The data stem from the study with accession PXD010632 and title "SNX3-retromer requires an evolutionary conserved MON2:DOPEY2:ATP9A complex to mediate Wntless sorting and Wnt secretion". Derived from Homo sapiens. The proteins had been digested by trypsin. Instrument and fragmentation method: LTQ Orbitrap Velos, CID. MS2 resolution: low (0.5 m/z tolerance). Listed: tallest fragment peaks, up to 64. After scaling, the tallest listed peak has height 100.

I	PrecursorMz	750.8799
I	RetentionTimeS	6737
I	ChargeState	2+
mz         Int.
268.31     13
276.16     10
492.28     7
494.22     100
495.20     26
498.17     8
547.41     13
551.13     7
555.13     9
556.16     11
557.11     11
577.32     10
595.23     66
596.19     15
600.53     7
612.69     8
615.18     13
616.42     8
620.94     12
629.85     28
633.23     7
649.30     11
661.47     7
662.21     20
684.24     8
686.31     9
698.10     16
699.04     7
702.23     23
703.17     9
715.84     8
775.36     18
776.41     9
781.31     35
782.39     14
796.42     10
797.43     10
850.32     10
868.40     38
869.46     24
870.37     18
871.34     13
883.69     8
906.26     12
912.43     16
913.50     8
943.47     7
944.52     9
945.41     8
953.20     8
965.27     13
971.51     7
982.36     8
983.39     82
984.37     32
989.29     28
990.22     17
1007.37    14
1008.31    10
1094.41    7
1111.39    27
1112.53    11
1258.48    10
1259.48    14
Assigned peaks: 494.22 (y4), 595.23 (y5 +T), 781.31 (y6 +W), 868.40 (y7 +S), 983.39 (y8 +D), 492.28 (y8++), 1111.39 (y9 +Q), 556.16 (y9++), 1258.48 (y10 +F), 629.85 (y10++), 686.31 (y11++ +L), 633.23 (b5), 906.26 (b7 +SW), 1007.37 (b8 +T), 850.32 (y7-H2O), 1094.41 (y9-NH3), 615.18 (b5-H2O), 702.23 (b6-H2O), 989.29 (b8-H2O), 495.20 (y4 iso1), 596.19 (y5 iso1), 782.39 (y6 iso1), 869.46 (y7 iso1), 984.37 (y8 iso1), 990.22 (b8-H2O iso1), 1008.31 (b8 iso1), 1112.53 (y9 iso1)
Peptide call: ELFQDSWTPELK(+8.01) - 99%
Modified residues: a heavy SILAC label on K12
Elemental formula: C63[13C]6H101N13[15N]2O22
Matched intensity: 64%
Backbone bonds with an ion: 8 of 11
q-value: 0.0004
Protein: LisH domain-containing protein ARMC9 (ARMC9, Q7Z3E5)
Location: 165-176